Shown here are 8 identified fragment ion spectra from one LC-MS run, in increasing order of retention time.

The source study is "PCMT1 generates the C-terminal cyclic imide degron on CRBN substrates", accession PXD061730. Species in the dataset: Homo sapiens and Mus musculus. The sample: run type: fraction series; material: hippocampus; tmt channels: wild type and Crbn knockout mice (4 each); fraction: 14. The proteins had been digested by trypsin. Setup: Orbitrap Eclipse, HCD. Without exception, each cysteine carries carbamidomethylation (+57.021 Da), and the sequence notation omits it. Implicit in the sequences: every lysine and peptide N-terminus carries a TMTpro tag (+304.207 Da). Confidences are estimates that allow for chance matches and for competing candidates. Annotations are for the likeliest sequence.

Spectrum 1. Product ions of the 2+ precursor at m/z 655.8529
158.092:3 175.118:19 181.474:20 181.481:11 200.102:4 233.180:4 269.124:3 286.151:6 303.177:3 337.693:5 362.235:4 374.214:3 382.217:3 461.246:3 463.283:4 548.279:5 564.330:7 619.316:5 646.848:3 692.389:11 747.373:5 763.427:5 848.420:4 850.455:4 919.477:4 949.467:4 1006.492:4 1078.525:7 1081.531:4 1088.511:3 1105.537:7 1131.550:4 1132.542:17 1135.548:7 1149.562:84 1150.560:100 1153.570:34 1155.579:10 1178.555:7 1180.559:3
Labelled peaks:
175.12: y1 +R
303.18: y2 +Q
374.21: y3 +A
461.25: y4 +S
548.28: y5 +S
619.32: y6 +A
747.37: y7 +Q
848.42: y8 +T
949.47: y9 +T
362.24: b1 +G
463.28: b2 +T
564.33: b3 +T
692.39: b4 +Q
763.43: b5 +A
850.46: b6 +S
158.09: y1-NH3
286.15: y2-NH3
919.48: b7-H2O
646.85: p-H2O 2+
Proposed peptide: GTTQASSAQR
Chance of being right: 99%

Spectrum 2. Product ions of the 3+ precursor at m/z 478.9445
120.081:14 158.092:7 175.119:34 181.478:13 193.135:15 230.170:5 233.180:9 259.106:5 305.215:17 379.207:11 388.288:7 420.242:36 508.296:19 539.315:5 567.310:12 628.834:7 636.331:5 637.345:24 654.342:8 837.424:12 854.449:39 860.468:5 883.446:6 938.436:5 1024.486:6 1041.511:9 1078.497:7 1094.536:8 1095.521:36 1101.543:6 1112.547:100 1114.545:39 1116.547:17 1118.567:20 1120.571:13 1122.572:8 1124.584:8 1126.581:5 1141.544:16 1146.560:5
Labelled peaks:
175.12: y1 +R
508.30: y6 2+
420.24: b1 +D
567.31: b2 +F
654.34: b3 +S
158.09: y1-NH3
636.33: b3-H2O
539.32: a2
120.08: immonium F
305.22: cleaved tag
Proposed peptide: DFSSSKR
Chance of being right: 90%

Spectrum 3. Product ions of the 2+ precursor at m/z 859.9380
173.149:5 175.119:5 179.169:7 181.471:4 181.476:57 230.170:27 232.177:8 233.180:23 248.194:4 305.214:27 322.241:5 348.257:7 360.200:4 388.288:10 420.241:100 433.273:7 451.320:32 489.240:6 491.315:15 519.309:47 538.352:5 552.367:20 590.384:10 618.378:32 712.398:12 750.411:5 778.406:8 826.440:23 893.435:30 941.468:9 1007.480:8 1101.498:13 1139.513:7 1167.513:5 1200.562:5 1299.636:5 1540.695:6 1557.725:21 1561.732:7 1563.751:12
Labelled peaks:
451.32: y1 +K
552.37: y2 +T
712.40: y3 +C
826.44: y4 +N
941.47: y5 +D
1101.50: y6 +C
1200.56: y7 +V
1299.64: y8 +V
420.24: b1 +D
519.31: b2 +V
618.38: b3 +V
778.41: b4 +C
893.44: b5 +D
1007.48: b6 +N
1167.51: b7 +C
491.32: a2
590.38: a3
750.41: a4
1139.51: a7
305.21: cleaved tag
Proposed peptide: DVVCDNCTK
Chance of being right: 99%

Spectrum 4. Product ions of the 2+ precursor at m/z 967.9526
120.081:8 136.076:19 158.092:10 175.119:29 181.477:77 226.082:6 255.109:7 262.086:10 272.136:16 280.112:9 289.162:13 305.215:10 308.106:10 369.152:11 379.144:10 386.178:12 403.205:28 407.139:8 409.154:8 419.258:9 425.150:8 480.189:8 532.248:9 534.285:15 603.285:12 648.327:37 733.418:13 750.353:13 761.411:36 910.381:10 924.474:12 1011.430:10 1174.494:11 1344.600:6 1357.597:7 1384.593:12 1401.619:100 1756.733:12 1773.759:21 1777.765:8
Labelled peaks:
175.12: y1 +R
289.16: y2 +N
403.21: y3 +N
532.25: y4 +E
603.29: y5 +A
750.35: y6 +F
910.38: y7 +C
1011.43: y8 +T
1174.49: y9 +Y
1344.60: y11 +GI
1401.62: y12 +G
419.26: b1 +N
534.29: b2 +D
648.33: b4 +GG
761.41: b5 +I
924.47: b6 +Y
158.09: y1-NH3
272.14: y2-NH3
386.18: y3-NH3
1384.59: y12-NH3
733.42: a5
262.09: internal TC
280.11: internal CF-CO
308.11: internal CF
379.14: internal CFA
407.14: internal YTC-H2O
409.15: internal TCF
425.15: internal YTC
480.19: internal TCFA
120.08: immonium F
136.08: immonium Y
305.22: cleaved tag
Proposed peptide: NDGGIYTCFAENNR
Chance of being right: 99%

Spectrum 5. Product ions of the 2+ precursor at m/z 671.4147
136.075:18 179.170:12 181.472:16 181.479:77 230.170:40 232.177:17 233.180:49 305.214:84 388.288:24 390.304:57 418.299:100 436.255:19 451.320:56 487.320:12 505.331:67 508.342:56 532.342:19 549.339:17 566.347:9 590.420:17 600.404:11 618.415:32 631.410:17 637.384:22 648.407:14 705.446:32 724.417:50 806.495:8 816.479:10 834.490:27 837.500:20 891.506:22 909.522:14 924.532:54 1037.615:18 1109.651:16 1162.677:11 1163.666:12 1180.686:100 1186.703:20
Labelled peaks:
451.32: y1 +K
508.34: y2 +G
637.38: y3 +E
724.42: y4 +S
837.50: y5 +L
924.53: y6 +S
418.30: b1 +L
505.33: b2 +S
618.42: b3 +L
705.45: b4 +S
834.49: b5 +E
891.51: b6 +G
487.32: b2-H2O
600.40: b3-H2O
816.48: b5-H2O
390.30: a1
590.42: a3
806.50: a5
305.21: cleaved tag
Proposed peptide: LSLSEGK
Chance of being right: 99%

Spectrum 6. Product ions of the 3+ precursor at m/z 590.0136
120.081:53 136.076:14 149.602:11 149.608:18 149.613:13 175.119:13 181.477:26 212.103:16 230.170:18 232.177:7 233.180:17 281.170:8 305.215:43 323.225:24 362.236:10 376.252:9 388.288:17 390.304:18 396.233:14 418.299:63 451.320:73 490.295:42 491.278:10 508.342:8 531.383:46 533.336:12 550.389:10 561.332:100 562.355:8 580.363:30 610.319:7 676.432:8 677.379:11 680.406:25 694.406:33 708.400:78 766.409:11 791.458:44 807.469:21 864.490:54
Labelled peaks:
451.32: y1 +K
580.36: y2 +E
694.41: y3 +N
791.46: y4 +P
396.23: y4 2+
362.24: b1 +G
490.30: b2 +Q
561.33: b3 +A
708.40: b4 +F
807.47: b5 +V
864.49: b6 +G
562.36: y2-H2O
677.38: y3-NH3
533.34: a3
680.41: a4
212.10: internal PN
120.08: immonium F
305.22: cleaved tag
Proposed peptide: GQAFVGLPNEK
Chance of being right: 99%

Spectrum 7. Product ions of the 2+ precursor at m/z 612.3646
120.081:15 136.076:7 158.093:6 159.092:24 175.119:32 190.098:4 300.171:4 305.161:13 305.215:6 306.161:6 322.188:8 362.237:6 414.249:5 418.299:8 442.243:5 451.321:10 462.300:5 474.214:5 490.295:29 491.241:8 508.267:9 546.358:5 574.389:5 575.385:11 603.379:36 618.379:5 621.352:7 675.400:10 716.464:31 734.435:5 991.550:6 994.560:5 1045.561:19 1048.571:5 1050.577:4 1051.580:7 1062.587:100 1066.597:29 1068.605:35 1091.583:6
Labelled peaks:
175.12: y1 +R
322.19: y2 +F
508.27: y3 +W
621.35: y4 +L
734.44: y5 +I
362.24: b1 +G
490.30: b2 +Q
603.38: b3 +I
716.46: b4 +L
158.09: y1-NH3
305.16: y2-NH3
491.24: y3-NH3
462.30: a2
575.39: a3
300.17: internal LW
120.08: immonium F
159.09: immonium W
305.22: cleaved tag
Proposed peptide: GQILWFR
Chance of being right: 99%

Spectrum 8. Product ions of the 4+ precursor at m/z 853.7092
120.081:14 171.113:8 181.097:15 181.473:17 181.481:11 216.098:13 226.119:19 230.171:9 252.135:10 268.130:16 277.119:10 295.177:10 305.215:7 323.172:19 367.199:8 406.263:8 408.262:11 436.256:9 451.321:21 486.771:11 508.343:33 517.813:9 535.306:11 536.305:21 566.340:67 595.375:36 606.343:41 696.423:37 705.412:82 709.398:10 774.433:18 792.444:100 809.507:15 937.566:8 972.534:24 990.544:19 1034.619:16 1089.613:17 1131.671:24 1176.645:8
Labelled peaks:
451.32: y1 +K
508.34: y2 +G
595.38: y3 +S
696.42: y4 +T
809.51: y5 +L
937.57: y7 +GA
1034.62: y8 +P
517.81: y8 2+
1131.67: y9 +P
566.34: y9 2+
406.26: b1 +T
535.31: b2 +E
606.34: b3 +A
705.41: b4 +V
792.44: b5 +S
990.54: b7 +PT
1089.61: b8 +V
1176.65: b9 +S
774.43: b5-H2O
972.53: b7-H2O
171.11: internal AV
216.10: internal SQ
226.12: internal PGA
252.14: internal PPG
277.12: internal FE
323.17: internal PPGA
436.26: internal PPGAL
120.08: immonium F
305.22: cleaved tag
Proposed peptide: TEAVSPTVSQLSAVFENSEPPGALTSGK
Chance of being right: 99%